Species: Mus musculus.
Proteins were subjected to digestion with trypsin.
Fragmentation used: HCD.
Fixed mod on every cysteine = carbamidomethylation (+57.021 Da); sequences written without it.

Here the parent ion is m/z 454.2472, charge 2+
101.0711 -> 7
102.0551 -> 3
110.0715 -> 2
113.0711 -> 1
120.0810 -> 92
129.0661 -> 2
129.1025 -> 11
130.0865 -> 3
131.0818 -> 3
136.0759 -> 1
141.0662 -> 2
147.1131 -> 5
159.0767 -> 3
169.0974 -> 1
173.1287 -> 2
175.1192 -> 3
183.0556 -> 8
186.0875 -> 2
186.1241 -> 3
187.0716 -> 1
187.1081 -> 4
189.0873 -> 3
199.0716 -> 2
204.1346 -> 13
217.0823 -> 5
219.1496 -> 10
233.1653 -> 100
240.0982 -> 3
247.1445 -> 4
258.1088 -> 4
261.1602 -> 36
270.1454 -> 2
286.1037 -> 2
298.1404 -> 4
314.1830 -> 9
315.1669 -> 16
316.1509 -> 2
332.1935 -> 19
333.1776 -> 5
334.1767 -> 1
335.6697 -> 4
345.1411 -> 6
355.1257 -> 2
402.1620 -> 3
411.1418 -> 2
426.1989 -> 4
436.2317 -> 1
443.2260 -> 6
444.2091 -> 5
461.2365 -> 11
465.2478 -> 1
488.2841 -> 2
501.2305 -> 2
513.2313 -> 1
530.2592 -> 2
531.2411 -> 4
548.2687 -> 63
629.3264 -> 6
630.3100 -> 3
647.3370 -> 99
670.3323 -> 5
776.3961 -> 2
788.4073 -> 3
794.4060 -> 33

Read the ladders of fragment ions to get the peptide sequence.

The precursor m/z of 454.2472 at charge 2+ translates to a neutral mass of 906.480 Da.

y series, read from the C-terminus, beginning at water plus a proton (19.018):
y1 147.1131: +128.0953 = K
y2 204.1346: +57.0215 = G
y3 332.1935: +128.0589 = Q
y4 461.2365: +129.0430 = E
y5 548.2687: +87.0322 = S
y6 647.3370: +99.0683 = V
y7 794.4060: +147.0690 = F
From: last y ion; to: whole peptide (MH+); difference: 113.08 = L/I

Peptide match LFVSEQGK; calc. mass 906.481 Da. The mass differences alone cannot distinguish L from I.

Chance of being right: 0.99
Marked peaks: 101.0711 is immonium Q; 102.0551 is immonium E; 120.0810 is immonium F; 129.1025 is y1-18; 130.0865 is y1-17; 147.1131 is y1; 186.0875 is internal QG; 186.1241 is y2-18; 187.1081 is y2-17; 189.0873 is internal SE-28; 199.0716 is internal SE-18; 204.1346 is y2; 217.0823 is internal SE; 219.1496 is internal FV-28; 233.1653 is a2; 240.0982 is internal EQ-18; 247.1445 is internal FV; 258.1088 is internal EQ; 261.1602 is b2; 298.1404 is internal VSE-18; 314.1830 is y3-18; 315.1669 is y3-17; 316.1509 is internal VSE; 332.1935 is y3; 334.1767 is internal FVS; 345.1411 is internal SEQ; 402.1620 is internal SEQG; 443.2260 is y4-18; 444.2091 is y4-17; 461.2365 is y4; 530.2592 is y5-18; 531.2411 is y5-17; 548.2687 is y5; 629.3264 is y6-18; 630.3100 is y6-17; 647.3370 is y6; 776.3961 is y7-18; 794.4060 is y7